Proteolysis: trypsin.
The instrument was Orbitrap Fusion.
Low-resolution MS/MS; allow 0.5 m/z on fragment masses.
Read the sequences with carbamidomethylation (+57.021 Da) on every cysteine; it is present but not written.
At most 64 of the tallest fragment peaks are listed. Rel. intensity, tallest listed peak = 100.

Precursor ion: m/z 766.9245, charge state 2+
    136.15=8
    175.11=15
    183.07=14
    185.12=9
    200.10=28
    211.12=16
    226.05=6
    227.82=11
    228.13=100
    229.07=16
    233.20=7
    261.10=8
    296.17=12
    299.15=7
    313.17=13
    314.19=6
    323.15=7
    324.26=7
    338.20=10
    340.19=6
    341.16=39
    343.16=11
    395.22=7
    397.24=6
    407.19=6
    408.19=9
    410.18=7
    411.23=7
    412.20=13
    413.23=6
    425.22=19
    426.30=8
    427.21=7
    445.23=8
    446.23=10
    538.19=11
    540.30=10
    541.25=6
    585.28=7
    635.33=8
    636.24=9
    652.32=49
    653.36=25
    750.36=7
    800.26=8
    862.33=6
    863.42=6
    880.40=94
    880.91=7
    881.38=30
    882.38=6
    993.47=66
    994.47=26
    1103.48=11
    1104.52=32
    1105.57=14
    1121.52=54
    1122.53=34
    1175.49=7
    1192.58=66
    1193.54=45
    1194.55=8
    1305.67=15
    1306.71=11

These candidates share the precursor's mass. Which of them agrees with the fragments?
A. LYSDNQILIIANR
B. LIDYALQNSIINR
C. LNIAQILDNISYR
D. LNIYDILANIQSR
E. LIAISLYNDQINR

C.

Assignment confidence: near certain, 99%
Peak assignments:
mz,ion
136.15,immonium Y
175.11,y1
200.10,a2
211.12,b2-NH3
228.13,b2
313.17,a3
323.15,b3-H2O
338.20,y2
341.16,b3
395.22,b4-NH3
407.19,y3-H2O
408.19,y3-NH3
412.20,b4
425.22,y3
426.30,y3 isotope
538.19,y4
540.30,b5
636.24,b6-NH3
652.32,y5
750.36,y6-NH3
862.33,y7-H2O
880.40,y7
993.47,y8
994.47,y8 isotope
1103.48,y9-H2O
1104.52,y9-NH3
1105.57,y9-NH3 isotope
1121.52,y9
1122.53,y9 isotope
1175.49,y10-NH3
1192.58,y10
1193.54,y10 isotope
1305.67,y11
1306.71,y11 isotope